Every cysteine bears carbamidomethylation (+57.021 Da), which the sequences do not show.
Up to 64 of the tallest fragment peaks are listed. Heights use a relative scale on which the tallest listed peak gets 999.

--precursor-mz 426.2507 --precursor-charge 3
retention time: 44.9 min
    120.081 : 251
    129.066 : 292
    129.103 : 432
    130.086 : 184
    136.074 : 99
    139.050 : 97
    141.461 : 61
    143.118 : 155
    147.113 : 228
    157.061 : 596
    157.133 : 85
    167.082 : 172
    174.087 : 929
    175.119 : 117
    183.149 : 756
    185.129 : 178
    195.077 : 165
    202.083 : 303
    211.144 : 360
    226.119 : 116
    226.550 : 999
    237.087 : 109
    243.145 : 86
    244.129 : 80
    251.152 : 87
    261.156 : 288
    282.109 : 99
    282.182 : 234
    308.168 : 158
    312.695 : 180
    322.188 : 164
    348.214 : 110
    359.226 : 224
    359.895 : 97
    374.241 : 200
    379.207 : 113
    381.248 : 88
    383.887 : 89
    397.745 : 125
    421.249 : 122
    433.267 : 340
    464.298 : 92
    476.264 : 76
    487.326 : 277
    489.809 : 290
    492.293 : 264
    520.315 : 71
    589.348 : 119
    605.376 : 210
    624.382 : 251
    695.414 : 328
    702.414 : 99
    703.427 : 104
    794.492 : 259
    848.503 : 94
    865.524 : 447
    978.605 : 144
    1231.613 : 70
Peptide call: NSPLAVAHLINK (confident)
Elemental formula: C57H97N17O16; Theoretical neutral mass: 1275.7299 Da; Error: +0.3 ppm; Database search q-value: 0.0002; Measured neutral mass: 1275.730 Da; Stretches of unproven order: N1-S2
Ions assigned: 174.087 (a(2)), 183.149 (int. PL-CO), 865.524 (y(8)), 129.103 (y(1)-H2O), 211.144 (int. PL), 433.267 (y(8)(2+)), 695.414 (y(6)), 202.083 (b(2)), 489.809 (y(9)(2+)), 261.156 (y(2)), 487.326 (y(4)), 794.492 (y(7)), 624.382 (y(5)), 282.182 (int. PLA), 147.113 (y(1)), 359.226 (y(10)(3+)), 374.241 (y(3)), 130.086 (y(1)-NH3), 312.695 (y(5)(2+)), 185.129 (int. LA), 322.188 (int. AHL), 978.605 (y(9)), 397.745 (y(7)(2+)), 589.348 (int. PLAVAH), 379.207 (int. AVAH), 348.214 (y(6)(2+)), 282.109 (b(3)-NH3), 848.503 (y(8)-NH3), 381.248 (int. PLAV), 251.152 (int. HL), 243.145 (y(2)-H2O), 157.133 (int. LA-CO), 244.129 (y(2)-NH3)

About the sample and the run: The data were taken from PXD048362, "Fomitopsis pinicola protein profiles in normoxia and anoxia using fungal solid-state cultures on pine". Species sampled: Fomitopsis pinicola. Protein cleavage by trypsin. Instrument | Orbitrap Exploris 480.